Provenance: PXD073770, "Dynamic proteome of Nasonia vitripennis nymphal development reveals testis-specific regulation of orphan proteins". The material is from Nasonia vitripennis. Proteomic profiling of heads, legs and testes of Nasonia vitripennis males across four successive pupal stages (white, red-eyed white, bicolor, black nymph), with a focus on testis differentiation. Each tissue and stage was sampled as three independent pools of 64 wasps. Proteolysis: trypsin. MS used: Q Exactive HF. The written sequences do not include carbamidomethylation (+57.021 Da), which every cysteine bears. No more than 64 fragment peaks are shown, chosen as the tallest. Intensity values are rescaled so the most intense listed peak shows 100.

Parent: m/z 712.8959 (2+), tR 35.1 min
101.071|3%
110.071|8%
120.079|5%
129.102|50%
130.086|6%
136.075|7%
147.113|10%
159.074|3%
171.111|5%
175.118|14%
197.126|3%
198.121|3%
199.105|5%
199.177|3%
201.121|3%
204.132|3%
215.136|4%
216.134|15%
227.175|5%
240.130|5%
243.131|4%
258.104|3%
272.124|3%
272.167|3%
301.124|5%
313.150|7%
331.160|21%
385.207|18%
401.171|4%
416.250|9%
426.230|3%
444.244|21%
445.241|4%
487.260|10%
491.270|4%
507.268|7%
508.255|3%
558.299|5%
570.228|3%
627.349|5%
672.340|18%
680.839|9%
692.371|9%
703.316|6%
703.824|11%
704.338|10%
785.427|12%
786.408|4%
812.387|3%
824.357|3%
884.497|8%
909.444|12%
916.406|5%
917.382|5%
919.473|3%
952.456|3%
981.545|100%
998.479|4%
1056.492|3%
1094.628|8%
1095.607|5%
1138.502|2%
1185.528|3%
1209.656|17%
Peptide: SKDLPVINAPTNR [confident, 99%]
PTMs: none; Formula: C61H105N19O20; Precursor mass error: -0.8 ppm; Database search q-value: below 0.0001; Order taken from the database: S1-K2, P10-N12
What each peak is: 175.118 = y1 | 487.260 = y4 | 558.299 = y5 | 672.340 = y6 | 785.427 = y7 | 884.497 = y8 | 981.545 = y9 | 1094.628 = y10 | 1209.656 = y11 | 216.134 = b2 | 331.160 = b3 | 444.244 = b4 | 198.121 = b2-H2O | 199.105 = b2-NH3 | 313.150 = b3-H2O | 426.230 = b4-H2O | 416.250 = a4 | 197.126 = int(PV)